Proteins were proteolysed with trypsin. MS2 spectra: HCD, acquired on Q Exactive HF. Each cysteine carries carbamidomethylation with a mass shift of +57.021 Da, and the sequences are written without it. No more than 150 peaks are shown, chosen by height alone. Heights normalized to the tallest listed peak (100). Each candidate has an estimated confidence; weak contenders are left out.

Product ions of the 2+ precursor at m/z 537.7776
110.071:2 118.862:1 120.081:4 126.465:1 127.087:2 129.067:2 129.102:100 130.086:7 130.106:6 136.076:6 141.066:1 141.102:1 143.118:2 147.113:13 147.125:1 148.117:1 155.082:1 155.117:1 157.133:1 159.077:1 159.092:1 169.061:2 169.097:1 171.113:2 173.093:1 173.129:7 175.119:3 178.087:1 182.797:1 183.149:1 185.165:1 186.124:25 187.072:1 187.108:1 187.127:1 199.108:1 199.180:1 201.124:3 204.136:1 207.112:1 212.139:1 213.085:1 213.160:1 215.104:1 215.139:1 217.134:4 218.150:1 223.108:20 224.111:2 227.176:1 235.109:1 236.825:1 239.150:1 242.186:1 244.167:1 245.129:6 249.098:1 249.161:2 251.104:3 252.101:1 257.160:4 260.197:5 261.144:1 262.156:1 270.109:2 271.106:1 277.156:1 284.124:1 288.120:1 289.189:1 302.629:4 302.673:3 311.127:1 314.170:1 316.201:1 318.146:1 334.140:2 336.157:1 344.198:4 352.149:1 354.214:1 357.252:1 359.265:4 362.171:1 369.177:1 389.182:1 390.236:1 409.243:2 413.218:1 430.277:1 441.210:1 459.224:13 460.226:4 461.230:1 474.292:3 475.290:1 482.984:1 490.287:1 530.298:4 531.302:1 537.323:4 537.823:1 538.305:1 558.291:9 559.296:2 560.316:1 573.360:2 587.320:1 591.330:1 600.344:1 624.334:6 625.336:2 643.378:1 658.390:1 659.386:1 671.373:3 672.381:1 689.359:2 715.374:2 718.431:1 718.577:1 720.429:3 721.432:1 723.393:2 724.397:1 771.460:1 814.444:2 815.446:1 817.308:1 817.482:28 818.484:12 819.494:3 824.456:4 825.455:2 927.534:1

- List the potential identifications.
  * SYTVSFTAAK 99%

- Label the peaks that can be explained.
  120.08 is F immonium, 129.10 is y1-H2O, 130.09 is y1-NH3, 130.11 is y1-H2O+i, 136.08 is Y immonium, 147.11 is y1, 148.12 is y1+i, 201.12 is y2-NH3, 218.15 is y2, 223.11 is a2, 224.11 is a2+i, 251.10 is b2, 289.19 is y3, 334.14 is b3-H2O, 352.15 is b3, 390.24 is y4, 624.33 is y6, 625.34 is y6+i, 723.39 is y7, 724.40 is y7+i, 824.46 is y8, 825.46 is y8+i

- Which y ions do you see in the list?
  y1, y2, y3, y4, y6, y7 and y8.